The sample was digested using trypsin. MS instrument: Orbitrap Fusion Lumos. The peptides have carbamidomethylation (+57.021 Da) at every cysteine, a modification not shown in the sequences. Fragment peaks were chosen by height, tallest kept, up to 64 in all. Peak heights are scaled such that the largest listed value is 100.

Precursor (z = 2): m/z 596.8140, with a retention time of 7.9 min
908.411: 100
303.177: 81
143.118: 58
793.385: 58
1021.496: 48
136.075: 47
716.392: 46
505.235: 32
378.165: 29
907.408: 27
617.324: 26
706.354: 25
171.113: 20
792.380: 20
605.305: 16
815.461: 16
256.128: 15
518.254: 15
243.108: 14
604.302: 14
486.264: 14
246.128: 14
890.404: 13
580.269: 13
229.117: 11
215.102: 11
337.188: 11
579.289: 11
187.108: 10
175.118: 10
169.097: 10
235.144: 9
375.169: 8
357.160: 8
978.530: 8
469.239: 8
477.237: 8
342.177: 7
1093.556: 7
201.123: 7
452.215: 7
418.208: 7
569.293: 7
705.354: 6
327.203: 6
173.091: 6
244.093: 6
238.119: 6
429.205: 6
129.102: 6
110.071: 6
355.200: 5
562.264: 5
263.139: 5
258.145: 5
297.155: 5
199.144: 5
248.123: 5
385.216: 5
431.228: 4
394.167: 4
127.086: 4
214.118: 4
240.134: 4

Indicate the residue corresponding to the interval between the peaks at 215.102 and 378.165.
For a gap of 163.063, the match is tyrosine (Y), with residue mass 163.063.

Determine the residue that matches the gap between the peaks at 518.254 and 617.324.
With a residue mass of 99.068, valine (V) matches the gap of 99.070.

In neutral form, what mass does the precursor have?
Result 1191.613 Da; calc: (m/z − 1.00728) × 2.

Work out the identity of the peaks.
518.25 (y4), 617.32 (y5 +V), 716.39 (y6 +V), 815.46 (y7 +V), 978.53 (y8 +Y), 1093.56 (y9 +D), 215.10 (b2 +VD), 378.17 (b3 +Y), 477.24 (b4 +V), 129.10 (y1-H2O), 258.15 (y2-NH3), 385.22 (y3-H2O), 187.11 (a2), 136.08 (Y immonium)

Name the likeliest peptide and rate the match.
{"VDYVVVDQQK": "very high"}

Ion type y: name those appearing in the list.
y4, y5, y6, y7, y8 and y9.